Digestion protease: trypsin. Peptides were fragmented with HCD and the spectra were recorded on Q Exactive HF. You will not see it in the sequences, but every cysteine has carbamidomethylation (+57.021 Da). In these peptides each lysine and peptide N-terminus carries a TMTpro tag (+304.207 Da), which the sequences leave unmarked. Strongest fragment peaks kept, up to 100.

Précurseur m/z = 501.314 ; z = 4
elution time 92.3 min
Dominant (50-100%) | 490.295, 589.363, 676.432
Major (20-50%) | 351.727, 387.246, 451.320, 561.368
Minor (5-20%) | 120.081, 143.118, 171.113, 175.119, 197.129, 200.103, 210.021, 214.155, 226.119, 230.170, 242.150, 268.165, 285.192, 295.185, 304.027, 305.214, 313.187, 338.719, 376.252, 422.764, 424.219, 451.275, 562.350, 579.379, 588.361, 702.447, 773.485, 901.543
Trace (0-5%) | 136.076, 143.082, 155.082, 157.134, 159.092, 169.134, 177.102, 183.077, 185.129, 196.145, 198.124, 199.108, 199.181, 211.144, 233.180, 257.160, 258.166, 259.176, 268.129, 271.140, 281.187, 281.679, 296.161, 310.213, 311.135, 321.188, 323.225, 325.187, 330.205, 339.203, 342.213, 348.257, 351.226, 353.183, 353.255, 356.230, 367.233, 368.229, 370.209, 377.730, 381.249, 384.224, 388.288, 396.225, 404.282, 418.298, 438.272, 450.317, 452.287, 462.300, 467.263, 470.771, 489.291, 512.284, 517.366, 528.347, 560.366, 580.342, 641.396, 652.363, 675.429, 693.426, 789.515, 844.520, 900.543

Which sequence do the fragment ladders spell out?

The precursor, m/z 501.314 with charge state 4+, has neutral mass 2001.227 Da.

The y series goes from the C-terminus, and its starting value is water plus a proton (19.018):
y1 451.320: +432.302 = K(+304.21)
y2 579.379: +128.059 = Q
y3 676.432: +97.053 = P
y4 789.515: +113.083 = L/I
The whole peptide (MH+) lies 1212.72 above the last y ion, matching an open gap

For the b series, read from the N-terminus and start from a proton (1.007):
b1 376.252: +375.245 = A with the terminal +304.21
b2 490.295: +114.043 = N
b3 589.363: +99.068 = V
b4 702.447: +113.084 = L/I
b5 773.485: +71.038 = A
b6 844.520: +71.035 = A
b7 901.543: +57.023 = G

Across the two ladders, b 901.543 to the complement of y 789.515: 312.18 = a mass that would fit R + R

So far the sequence reads ANVLAAG[gap 312.18]LPQK, with masses in place of the unread parts. L = Leu or Ile.

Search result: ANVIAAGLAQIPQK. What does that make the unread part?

312.18 Da is LAQ, whose residues add up to 312.180.
The peptide's calculated mass is 2001.223 Da.

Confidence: almost certain, 99%
What each peak is:
451.320,y1
579.379,y2
676.432,y3
338.719,y3++
789.515,y4
376.252,b1
490.295,b2
589.363,b3
702.447,b4
773.485,b5
844.520,b6
901.543,b7
562.350,y2-NH3
281.679,y2-NH3++
330.205,y3-NH3++
900.543,y5-NH3
348.257,a1
462.300,a2
561.368,a3
143.082,internal AA
143.118,internal GL-CO
157.134,internal IA-CO
171.113,internal GL
185.129,internal IA
198.124,internal PQ-CO
200.103,internal AQ
211.144,internal IP
214.155,internal QI-CO
226.119,internal PQ
242.150,internal QI
313.187,internal LAQ
339.203,internal QIP
370.209,internal GLAQ
467.263,internal QIPQ
305.214,intact tag